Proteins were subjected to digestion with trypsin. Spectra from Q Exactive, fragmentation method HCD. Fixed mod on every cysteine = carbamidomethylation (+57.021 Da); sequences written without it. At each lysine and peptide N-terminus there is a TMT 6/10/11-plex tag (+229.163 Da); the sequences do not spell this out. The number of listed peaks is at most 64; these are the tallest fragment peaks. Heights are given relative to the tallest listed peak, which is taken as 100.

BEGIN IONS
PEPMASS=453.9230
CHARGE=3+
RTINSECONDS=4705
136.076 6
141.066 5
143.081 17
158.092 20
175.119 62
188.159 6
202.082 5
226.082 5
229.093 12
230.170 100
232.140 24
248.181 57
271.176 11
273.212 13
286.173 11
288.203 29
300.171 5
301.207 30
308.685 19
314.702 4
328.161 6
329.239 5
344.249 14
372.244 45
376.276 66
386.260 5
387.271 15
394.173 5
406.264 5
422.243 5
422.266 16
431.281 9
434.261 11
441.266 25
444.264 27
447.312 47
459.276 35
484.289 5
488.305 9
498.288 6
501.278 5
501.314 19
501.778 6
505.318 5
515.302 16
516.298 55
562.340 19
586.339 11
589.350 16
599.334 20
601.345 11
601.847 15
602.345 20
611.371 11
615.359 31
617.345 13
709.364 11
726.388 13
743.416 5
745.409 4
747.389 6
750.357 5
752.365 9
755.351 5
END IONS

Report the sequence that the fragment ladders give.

From precursor m/z 453.9230 and charge 3+, the neutral mass comes to 1358.747 Da.

Start at 19.018 (water plus a proton) and follow the y series from the C-terminus:
y1 175.119: +156.101 = R
y2 288.203: +113.084 = L/I
y3 387.271: +99.068 = V
y4 501.314: +114.043 = N
y5 615.359: +114.045 = N
y6 743.416: +128.057 = Q
Step from the last y ion to MH+: 616.34 = an unresolved gap

b series, reading in from the N-terminus, initial value a proton (1.007):
b1 301.207: +300.200 = A with the terminal +229.16
b2 372.244: +71.037 = A
b3 459.276: +87.032 = S
b4 516.298: +57.022 = G
b5 617.345: +101.047 = T
b6 745.409: +128.064 = Q

AASGTQNNVLR is the matched peptide, and its calculated mass is 1358.747 Da. These steps cannot tell L from I.

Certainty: almost certain, 99%
Peak annotations: y1-NH3 = 158.092 | y1 = 175.119 | NN internal = 229.093 | cleaved tag = 230.170 | y2-NH3 = 271.176 | a1 = 273.212 | y2 = 288.203 | b1 = 301.207 | NNV internal = 328.161 | a2 = 344.249 | b2 = 372.244 | y3 = 387.271 | a3 = 431.281 | b3-H2O = 441.266 | b3 = 459.276 | y4-NH3 = 484.289 | a4 = 488.305 | b4-H2O = 498.288 | y4 = 501.314 | b4 = 516.298 | a5 = 589.350 | b5-H2O = 599.334 | y5 = 615.359 | b5 = 617.345 | y6-NH3 = 726.388 | y6 = 743.416 | b6 = 745.409